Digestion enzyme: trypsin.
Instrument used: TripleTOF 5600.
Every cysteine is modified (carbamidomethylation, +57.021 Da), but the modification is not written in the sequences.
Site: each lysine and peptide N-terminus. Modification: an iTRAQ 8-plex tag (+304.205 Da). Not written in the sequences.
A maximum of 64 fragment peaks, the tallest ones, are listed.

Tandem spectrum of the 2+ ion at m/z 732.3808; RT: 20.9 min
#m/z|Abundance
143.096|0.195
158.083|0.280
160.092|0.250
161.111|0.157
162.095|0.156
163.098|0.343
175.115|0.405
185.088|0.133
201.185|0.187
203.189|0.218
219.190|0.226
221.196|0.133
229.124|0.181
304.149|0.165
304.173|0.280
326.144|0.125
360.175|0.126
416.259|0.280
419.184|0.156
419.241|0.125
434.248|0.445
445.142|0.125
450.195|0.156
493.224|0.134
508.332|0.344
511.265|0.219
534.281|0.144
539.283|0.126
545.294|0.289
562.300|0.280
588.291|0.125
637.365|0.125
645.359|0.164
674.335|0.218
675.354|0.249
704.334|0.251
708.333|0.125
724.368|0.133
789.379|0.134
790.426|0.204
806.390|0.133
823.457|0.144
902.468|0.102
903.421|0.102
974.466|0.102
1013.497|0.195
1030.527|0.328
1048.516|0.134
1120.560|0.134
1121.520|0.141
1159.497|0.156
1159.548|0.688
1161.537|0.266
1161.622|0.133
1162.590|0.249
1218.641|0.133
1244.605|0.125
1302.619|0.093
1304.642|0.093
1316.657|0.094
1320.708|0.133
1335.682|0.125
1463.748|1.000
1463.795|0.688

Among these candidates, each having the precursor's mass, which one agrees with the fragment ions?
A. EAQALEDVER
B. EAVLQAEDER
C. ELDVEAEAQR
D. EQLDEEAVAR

D, which is EQLDEEAVAR.

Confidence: confident
Interpreted peaks:
m/z 416.259: y4
m/z 434.248: b1
m/z 545.294: y5
m/z 674.335: y6
m/z 789.379: y7
m/z 790.426: b4
m/z 902.468: y8
m/z 1013.497: y9-NH3
m/z 1030.527: y9
m/z 1048.516: b6